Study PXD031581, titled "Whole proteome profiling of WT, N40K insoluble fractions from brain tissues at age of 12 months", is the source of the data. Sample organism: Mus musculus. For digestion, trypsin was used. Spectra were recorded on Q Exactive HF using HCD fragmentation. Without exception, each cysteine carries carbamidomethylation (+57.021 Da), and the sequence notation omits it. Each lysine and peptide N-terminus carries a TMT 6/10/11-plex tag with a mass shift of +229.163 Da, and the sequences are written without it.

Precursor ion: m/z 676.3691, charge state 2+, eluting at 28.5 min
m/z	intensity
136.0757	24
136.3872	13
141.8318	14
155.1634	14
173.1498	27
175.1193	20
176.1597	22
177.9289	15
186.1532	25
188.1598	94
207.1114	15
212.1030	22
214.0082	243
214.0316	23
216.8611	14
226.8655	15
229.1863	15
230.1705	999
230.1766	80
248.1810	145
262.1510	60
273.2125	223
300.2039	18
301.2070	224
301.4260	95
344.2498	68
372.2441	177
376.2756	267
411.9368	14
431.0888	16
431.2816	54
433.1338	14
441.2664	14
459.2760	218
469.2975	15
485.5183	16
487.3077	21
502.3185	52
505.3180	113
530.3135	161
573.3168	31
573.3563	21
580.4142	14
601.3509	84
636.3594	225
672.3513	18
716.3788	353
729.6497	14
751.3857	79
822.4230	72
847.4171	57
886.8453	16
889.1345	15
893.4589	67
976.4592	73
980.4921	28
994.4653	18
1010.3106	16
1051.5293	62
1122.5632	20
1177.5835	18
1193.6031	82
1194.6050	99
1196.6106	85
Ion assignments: 376.2756 = y_1 +K | 505.3180 = y_2 +E | 636.3594 = y_3 +M | 751.3857 = y_4 +D | 822.4230 = y_5 +A | 893.4589 = y_6 +A | 980.4921 = y_7 +S | 1051.5293 = y_8 +A | 301.2070 = b_1 +A | 372.2441 = b_2 +A | 459.2760 = b_3 +S | 530.3135 = b_4 +A | 601.3509 = b_5 +A | 716.3788 = b_6 +D | 847.4171 = b_7 +M | 976.4592 = b_8 +E | 487.3077 = y_2-H2O | 441.2664 = b_3-H2O | 273.2125 = a_1 | 344.2498 = a_2 | 431.2816 = a_3 | 502.3185 = a_4 | 573.3563 = a_5 | 230.1705 = cleaved tag
Proposed sequence: AASAADMEK, 99%
Modifications: only the fixed ones
Elemental formula: C51[13C]8H100N12[15N]2O19S
Precursor error: +1.3 ppm
Intensity explained: 71%
Protein's organism: Mus musculus
Measured neutral mass: 1350.724 Da